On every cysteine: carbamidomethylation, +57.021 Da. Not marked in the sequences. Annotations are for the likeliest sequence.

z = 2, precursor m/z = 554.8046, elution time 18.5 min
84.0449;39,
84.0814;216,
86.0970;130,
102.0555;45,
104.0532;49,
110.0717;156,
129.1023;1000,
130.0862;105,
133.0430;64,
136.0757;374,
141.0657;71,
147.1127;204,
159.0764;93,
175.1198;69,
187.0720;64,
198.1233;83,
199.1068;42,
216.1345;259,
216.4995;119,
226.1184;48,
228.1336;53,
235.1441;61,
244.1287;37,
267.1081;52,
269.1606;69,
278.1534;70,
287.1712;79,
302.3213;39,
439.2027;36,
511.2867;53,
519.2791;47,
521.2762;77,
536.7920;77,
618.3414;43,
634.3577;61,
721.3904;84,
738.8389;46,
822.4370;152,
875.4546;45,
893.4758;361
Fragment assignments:
147.1127: y(1)
278.1534: y(2)
521.2762: y(5)
634.3577: y(6)
721.3904: y(7)
822.4370: y(8)
893.4758: y(9)
511.2867: y(10)^2
216.1345: b(2)
287.1712: b(3)
129.1023: y(1)-H2O
130.0862: y(1)-NH3
198.1233: b(2)-H2O
199.1068: b(2)-NH3
269.1606: b(3)-H2O
226.1184: GSV-H2O internal
244.1287: GSV internal
84.0814: immonium K-NH3
86.0970: immonium L/I
104.0532: immonium M
Putative IDs:
  SKATSIGSVMK (0.99)
Error: -1.0 ppm
Explained intensity: 67%
Cleavages seen: 8 of 10
From protein: pyruvate dehydrogenase (NADP(+)) (QR46_1528, A0A132NWP1)
Location: 1077-1087
Order not shown by the fragments: G7-V9

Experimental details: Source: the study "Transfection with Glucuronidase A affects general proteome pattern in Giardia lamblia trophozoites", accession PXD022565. Sample from Giardia duodenalis assemblage B. The sample: strain: WBC6; material: trophozoites; genotype: wild type (untransfected); medium: modified TYI-S-33. Cleaved with trypsin. Instrument: Q Exactive HF (fragmentation by HCD).